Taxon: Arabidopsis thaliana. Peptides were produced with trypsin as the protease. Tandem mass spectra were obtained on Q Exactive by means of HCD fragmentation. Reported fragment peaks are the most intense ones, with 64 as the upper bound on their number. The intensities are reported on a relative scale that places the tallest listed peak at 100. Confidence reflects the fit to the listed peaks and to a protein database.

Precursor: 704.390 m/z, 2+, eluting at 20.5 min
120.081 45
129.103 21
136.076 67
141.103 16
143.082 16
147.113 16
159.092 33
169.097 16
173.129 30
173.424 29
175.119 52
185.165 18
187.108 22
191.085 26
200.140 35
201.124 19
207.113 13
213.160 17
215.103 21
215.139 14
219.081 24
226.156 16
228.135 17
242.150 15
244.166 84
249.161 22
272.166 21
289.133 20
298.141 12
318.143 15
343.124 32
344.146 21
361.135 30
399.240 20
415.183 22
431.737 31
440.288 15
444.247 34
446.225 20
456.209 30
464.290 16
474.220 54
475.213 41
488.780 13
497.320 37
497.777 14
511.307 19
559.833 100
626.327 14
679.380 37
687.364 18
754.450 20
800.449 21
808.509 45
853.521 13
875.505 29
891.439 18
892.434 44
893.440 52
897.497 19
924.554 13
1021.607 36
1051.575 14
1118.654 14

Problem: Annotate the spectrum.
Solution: 147.113 is y1 +K | 244.166 is y2 +P | 440.288 is y4 +PV | 754.450 is y7 +VSQ | 853.521 is y8 +V | 924.554 is y9 +A | 1021.607 is y10 +P | 511.307 is y10²⁺ | 1118.654 is y11 +P | 559.833 is y11²⁺ | 219.081 is b2 +SM | 129.103 is y1-H2O | 226.156 is y2-H2O | 191.085 is a2 | 464.290 is PPAVV internal

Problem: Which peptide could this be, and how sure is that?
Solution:
1. SMAPPAVVSQPVPK	99%

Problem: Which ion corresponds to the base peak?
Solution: The peak at m/z 559.833 comes from y11²⁺, that is, the last 11 residues (PPAVVSQPVPK), charge 2+.

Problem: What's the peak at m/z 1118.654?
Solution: m/z 1118.654 is assigned as y11, that is, the last 11 residues (PPAVVSQPVPK), charge 1+.

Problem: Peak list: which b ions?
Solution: b2.

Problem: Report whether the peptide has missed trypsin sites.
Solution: Zero missed sites.